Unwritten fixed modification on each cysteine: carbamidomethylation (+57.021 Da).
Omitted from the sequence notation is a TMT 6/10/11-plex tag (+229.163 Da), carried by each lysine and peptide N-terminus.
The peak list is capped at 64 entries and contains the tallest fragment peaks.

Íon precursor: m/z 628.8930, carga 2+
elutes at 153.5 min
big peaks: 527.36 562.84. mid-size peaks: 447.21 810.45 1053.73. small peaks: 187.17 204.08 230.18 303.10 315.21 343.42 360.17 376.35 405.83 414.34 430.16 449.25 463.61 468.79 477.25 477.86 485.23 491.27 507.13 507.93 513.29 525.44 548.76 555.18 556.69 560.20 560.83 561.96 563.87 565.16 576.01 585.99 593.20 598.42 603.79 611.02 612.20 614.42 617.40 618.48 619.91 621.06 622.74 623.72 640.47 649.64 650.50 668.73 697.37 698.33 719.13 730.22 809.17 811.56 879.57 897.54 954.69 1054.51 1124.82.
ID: LALLGISGVAN, firm
PTMs: only the fixed ones
Matched intensity: 53%
Backbone bonds with an ion: 7 of 10
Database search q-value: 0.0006
Species: Paratrimastix pyriformis
Observed mass: 1255.771 Da
Peptide ends: one end was not made by the enzyme
Stretches of unproven order: L1-L3, G5-I6
Peak identities: 204.08 (y2) | 315.21 (a1) | 360.17 (y4) | 430.16 (y5-17) | 447.21 (y5) | 527.36 (b3) | 617.40 (y7) | 618.48 (y7 13C) | 619.91 (precursor-18(2+)) | 640.47 (b4) | 810.45 (b6) | 811.56 (b6 13C) | 879.57 (b7-18) | 897.54 (b7) | 954.69 (b8) | 1053.73 (b9) | 1124.82 (b10)

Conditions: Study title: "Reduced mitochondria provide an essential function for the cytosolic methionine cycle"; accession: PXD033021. The specimen is from Paratrimastix pyriformis. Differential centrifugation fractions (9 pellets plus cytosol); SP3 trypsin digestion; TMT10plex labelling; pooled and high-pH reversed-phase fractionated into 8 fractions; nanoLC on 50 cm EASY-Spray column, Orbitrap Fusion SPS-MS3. Protein cleavage by trypsin. How were the spectra acquired? On Orbitrap Fusion, using CID. MS2 resolution: low (0.5 m/z tolerance).